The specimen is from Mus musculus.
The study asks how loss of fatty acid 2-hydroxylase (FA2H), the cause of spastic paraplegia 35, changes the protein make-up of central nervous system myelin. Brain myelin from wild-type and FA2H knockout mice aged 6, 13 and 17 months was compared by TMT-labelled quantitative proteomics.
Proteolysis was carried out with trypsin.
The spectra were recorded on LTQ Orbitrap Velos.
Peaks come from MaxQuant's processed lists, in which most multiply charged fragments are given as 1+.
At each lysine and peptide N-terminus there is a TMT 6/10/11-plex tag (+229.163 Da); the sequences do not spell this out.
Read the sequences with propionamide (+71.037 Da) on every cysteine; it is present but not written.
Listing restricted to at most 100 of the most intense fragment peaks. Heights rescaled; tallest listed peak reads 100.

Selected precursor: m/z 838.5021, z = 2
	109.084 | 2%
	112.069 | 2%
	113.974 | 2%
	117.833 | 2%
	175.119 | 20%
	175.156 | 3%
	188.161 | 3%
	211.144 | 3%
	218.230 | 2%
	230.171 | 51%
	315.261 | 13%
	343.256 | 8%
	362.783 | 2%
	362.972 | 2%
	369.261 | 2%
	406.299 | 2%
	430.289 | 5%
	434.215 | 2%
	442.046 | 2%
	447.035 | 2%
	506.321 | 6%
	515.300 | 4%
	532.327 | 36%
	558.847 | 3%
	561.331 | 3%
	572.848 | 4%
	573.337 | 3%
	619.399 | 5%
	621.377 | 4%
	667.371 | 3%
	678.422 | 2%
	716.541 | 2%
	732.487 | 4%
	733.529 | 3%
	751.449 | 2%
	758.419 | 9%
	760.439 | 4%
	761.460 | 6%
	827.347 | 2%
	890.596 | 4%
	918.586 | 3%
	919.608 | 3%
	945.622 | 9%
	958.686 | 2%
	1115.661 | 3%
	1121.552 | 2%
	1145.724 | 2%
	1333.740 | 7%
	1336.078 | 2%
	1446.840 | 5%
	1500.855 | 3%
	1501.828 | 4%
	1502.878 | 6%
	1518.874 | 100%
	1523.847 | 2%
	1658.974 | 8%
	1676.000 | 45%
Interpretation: LSMKPEPLFR
Confidence: 0.99
Alternatives: -
PTMs: only the fixed ones
Elemental formula: C72[13C]8H132N16[15N]2O18S
Precursor error: -0.0 ppm
Matched intensity: 50%
Backbone bonds with an ion: 7 of 9
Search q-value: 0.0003
Protein: Microtubule-associated protein 1B (Map1b, P14873)
Protein's organism: Mus musculus
Observed mass: 1674.990 Da
Stretches of unproven order: P5-E6, L8-F9
Interpreted peaks: 175.119: y1 | 230.171: cleaved tag | 315.261: a1 | 343.256: b1 | 430.289: b2 | 515.300: y4-NH3 | 532.327: y4 | 561.331: b3 | 572.848: b6++ | 621.377: b7++ | 667.371: y9++ | 751.449: b9++ | 758.419: y6 | 890.596: a4 | 918.586: b4 | 1115.661: y7 | 1333.740: y9 | 1676.000: prec